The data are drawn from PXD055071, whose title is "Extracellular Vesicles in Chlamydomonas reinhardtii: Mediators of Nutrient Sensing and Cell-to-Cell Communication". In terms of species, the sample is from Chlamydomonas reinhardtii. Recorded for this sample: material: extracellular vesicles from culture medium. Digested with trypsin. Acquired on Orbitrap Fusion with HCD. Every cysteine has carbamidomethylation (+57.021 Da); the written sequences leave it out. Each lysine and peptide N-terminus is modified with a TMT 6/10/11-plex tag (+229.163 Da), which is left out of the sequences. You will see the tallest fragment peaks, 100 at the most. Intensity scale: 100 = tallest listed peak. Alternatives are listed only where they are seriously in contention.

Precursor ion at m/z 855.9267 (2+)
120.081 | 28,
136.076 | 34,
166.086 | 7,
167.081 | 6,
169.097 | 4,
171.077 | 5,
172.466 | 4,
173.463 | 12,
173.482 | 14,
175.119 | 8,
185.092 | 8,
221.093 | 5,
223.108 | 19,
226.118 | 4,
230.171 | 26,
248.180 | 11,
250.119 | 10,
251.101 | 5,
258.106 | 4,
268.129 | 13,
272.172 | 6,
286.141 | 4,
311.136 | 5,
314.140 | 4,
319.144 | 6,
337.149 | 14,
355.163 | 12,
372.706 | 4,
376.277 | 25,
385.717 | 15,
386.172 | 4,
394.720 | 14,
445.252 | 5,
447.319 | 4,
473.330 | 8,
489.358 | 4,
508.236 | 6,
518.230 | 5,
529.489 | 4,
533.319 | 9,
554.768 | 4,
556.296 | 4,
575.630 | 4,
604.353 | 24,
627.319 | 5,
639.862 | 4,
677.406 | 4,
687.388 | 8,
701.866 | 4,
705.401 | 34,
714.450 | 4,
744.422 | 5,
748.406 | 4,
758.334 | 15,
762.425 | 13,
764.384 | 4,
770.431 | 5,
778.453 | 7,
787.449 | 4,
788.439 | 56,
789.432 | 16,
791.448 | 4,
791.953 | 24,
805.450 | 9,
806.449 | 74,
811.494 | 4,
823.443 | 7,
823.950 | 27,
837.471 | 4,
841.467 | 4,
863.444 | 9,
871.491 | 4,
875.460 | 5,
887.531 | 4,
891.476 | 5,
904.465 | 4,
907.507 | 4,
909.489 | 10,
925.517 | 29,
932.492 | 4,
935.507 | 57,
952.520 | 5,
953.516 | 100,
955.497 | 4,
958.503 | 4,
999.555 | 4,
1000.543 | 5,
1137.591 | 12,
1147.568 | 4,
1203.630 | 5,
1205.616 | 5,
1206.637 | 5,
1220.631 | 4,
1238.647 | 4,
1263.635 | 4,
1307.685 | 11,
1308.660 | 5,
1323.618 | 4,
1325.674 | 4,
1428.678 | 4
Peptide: TTTATTFPSTSYGF
Conf.: very high, 99%
Other possibilities: nothing close
Theoretical neutral mass: 1709.8351 Da; Precursor mass error: +2.2 ppm; Intensity explained: 56%; Bonds covered: 10 of 13; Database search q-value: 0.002; Protein match: Uncharacterized protein (CHLRE_17g712900v5, A8JDF0); Protein positions: 51-64; Protein's organism: Chlamydomonas reinhardtii; Neutral mass: 1709.839 Da; Peptide ends: one end was not made by the enzyme
Assignments: 166.086 [y1] | 223.108 [y2] | 386.172 [y3] | 758.334 [y7] | 533.319 [b3] | 604.353 [b4] | 705.401 [b5] | 806.449 [b6] | 953.516 [b7] | 1137.591 [b9] | 1238.647 [b10] | 1325.674 [b11] | 687.388 [b5-H2O] | 788.439 [b6-H2O] | 935.507 [b7-H2O] | 1220.631 [b10-H2O] | 1307.685 [b11-H2O] | 677.406 [a5] | 778.453 [a6] | 925.517 [a7] | 167.081 [int. PS-H2O] | 185.092 [int. PS] | 221.093 [int. YG] | 251.101 [int. SY] | 268.129 [int. PST-H2O] | 286.141 [int. PST] | 120.081 [imm F] | 136.076 [imm Y] | 230.171 [tag ion]